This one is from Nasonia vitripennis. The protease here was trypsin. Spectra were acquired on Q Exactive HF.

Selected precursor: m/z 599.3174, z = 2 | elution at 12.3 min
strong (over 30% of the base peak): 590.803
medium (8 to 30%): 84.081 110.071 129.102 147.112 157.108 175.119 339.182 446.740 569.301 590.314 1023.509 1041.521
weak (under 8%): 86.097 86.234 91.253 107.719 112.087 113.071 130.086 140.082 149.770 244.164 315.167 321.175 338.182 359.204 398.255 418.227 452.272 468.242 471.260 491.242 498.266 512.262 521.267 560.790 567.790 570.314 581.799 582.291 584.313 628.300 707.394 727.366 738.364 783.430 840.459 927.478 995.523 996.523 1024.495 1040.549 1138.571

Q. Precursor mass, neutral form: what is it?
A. The calculation (m/z − 1.00728) × 2 returns 1196.620 Da.

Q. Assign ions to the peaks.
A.
| m/z | ion |
|---|---|
| 175.119 | y1 +R |
| 491.242 | y4 +QGM |
| 628.300 | y5 +H |
| 727.366 | y6 +V |
| 840.459 | y7 +I |
| 927.478 | y8 +S |
| 1041.521 | y9 +N |
| 521.267 | y9²⁺ |
| 471.260 | b4 |
| 707.394 | b6 +VH |
| 418.227 | b7²⁺ +Q |
| 446.740 | b8²⁺ +G |
| 1023.509 | b9 +M |
| 512.262 | b9²⁺ |
| 157.108 | y1-H2O |
| 1024.495 | y9-NH3 |
| 995.523 | a9 |
| 590.314 | parent-H2O²⁺ |
| 590.803 | parent-NH3²⁺ |
| 315.167 | int NSI |
| 86.097 | immonium L/I |
| 110.071 | immonium H |
| 112.087 | immonium R-NH3 |

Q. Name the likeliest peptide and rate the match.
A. RNSIVHQGMR - 99%